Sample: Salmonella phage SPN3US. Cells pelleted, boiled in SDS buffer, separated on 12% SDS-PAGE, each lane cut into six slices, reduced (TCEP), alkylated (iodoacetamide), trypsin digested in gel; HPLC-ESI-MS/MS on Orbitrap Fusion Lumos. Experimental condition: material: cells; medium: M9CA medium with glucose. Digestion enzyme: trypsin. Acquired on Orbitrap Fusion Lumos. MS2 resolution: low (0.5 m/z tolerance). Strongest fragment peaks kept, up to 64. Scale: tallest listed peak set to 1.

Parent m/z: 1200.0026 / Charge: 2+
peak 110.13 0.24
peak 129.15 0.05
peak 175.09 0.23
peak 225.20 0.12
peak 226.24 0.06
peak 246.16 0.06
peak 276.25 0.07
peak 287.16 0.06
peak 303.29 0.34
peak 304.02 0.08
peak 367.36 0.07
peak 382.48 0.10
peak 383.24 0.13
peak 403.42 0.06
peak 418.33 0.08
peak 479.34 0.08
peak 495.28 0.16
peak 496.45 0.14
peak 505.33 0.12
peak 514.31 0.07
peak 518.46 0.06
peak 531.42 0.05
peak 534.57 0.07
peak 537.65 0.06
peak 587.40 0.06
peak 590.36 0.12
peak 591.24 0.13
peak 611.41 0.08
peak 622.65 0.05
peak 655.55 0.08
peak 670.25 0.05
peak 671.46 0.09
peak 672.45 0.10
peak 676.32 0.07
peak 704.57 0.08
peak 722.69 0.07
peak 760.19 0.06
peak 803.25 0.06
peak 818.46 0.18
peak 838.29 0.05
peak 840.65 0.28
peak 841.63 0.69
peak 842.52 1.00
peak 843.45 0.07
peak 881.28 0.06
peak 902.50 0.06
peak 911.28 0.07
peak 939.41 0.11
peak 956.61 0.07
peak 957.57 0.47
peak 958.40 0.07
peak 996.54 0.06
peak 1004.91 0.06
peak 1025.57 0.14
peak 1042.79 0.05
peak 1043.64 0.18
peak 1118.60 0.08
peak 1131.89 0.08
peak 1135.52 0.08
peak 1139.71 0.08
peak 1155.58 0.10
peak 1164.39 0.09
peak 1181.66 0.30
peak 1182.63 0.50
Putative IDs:
#1 HSC[Carbamidomethyl]GSC[Carbamidomethyl]AAASYENGEGTLEDRK (confidence 0.90)
Modified residues: carbamidomethylation on C3 and carbamidomethylation on C6; Molecular formula: C94H147N31O39S2; Calculated mass: 2397.9914 Da; Precursor error: -0.3 ppm; Explained intensity: 13%; Cleavages seen: 7 of 21; Protein match: Putative radical SAM superfamily protein 1 (SPN3US_0163, G5DEQ6); Measured neutral mass: 2397.991 Da
Peak annotations: {"y1-H2O": 129.15, "b2": 225.20, "y2": 303.29, "b3-H2O": 367.36, "y3": 418.33, "b7": 760.19, "a8": 803.25, "y7": 818.46, "b9": 902.50, "y10": 1118.60}